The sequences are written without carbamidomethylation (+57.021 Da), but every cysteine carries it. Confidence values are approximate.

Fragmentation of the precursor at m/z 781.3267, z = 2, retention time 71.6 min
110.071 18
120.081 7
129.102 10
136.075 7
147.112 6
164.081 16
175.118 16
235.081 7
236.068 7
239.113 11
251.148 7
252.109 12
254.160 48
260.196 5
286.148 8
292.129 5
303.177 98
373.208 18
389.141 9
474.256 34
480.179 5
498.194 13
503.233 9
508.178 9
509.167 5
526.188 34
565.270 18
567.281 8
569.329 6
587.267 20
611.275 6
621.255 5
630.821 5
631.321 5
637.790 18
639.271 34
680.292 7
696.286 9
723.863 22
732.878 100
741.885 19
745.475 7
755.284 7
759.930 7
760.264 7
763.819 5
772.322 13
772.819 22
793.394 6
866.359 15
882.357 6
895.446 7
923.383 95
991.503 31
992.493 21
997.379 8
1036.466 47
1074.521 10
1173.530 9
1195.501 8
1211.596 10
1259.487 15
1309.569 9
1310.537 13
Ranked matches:
  N[Deamidated]GDTHLGGEDFDQR, probability 99%
Modifications: deamidation on N1; Molecular formula: C63H92N20O27; Calculated mass: 1560.6441 Da; Intensity explained: 53%; Bonds covered: 9 of 13; Protein match: Endoplasmic reticulum chaperone BiP (HSPA5, P11021); Position in protein: 248-261; Species: Homo sapiens; Neutral mass: 1560.639 Da; Order not fixed by the main ion series: N1-D3, G8-E9, F11-D12
Labelled peaks: 303.177 = y_2, 923.383 = y_8, 1036.466 = y_9, 639.271 = b_6, 526.188 = b_5, 772.819 = p-NH3 2+, 587.267 = y_10 2+, 110.071 = imm(H), 565.270 = y_4, 637.790 = y_11 2+, 175.118 = y_1, 1259.487 = b_12, 866.359 = y_7, 772.322 = p-H2O 2+, 498.194 = a_5, 239.113 = internal TH, 508.178 = b_5-H2O, 1173.530 = y_10, 696.286 = b_7, 286.148 = y_2-NH3, 997.379 = b_10, 251.148 = internal HL, 680.292 = y_5, 120.081 = imm(F), 611.275 = a_6, 882.357 = b_9, 509.167 = b_5-NH3, 621.255 = b_6-H2O

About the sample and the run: Organism(s): Homo sapiens. The sample: strain: K562; treatment: none (nuclear proteome); extract: nuclear extract, FASP digest; method: label-free, UPS2 spike-in. Fragmentation technique: HCD.